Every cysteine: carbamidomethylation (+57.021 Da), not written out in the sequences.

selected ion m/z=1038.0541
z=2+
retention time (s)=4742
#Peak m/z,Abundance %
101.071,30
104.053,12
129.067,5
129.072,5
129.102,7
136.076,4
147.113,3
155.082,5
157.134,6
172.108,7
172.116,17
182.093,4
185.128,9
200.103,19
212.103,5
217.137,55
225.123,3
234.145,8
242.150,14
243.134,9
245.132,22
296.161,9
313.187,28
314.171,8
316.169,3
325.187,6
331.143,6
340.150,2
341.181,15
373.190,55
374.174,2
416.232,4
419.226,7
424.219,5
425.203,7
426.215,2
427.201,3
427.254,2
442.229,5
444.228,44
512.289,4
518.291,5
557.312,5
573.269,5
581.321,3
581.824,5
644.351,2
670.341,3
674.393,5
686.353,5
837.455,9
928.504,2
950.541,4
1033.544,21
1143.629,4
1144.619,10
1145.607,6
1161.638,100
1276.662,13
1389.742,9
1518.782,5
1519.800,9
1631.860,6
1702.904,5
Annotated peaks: y(1) at 147.113; y(2) at 234.145; y(4) at 419.226; y(5) at 518.291; y(6) at 674.393; y(7) at 837.455; y(8) at 950.541; y(10) at 1161.638; y(10)++ at 581.321; y(11) at 1276.662; y(12) at 1389.742; y(13) at 1518.782; y(14) at 1631.860; y(15) at 1702.904; b(2) at 245.132; b(3) at 373.190; b(4) at 444.228; b(5) at 557.312; b(6) at 686.353; y(1)-H2O at 129.102; y(10)-H2O at 1143.629; y(10)-NH3 at 1144.619; b(4)-H2O at 426.215; b(4)-NH3 at 427.201; a(2) at 217.137; a(4) at 416.232; internal AL-CO at 157.134; internal QA-CO at 172.108; internal AL at 185.128; internal QA at 200.103; internal PN at 212.103; internal LE-H2O at 225.123; internal IQ at 242.150; internal LE at 243.134; internal ALE-H2O at 296.161; internal IQA at 313.187; internal ALE at 314.171; internal PNL at 325.187; internal ALEL at 427.254; internal QALE at 442.229; internal PNLYR at 644.351; immonium Q at 101.071; immonium M at 104.053; immonium Y at 136.076
Potential peptides:
  MIQALELDPNLYRVGQSK (99%)
Chemical formula: C91H151N25O28S; Theoretical neutral mass: 2074.0881 Da; Precursor error: +2.7 ppm; Share of listed intensity explained: 81%; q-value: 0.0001; Protein match: Myosin-14 (Myh14, Q6URW6); Position in protein: 771-788; Protein's organism: Mus musculus

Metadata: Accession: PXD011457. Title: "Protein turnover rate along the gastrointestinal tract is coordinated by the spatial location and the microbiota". Species: Mus musculus. Sample details: fraction: SAX fraction pH 3. Peptides were generated by digestion with trypsin. Fragmentation by HCD.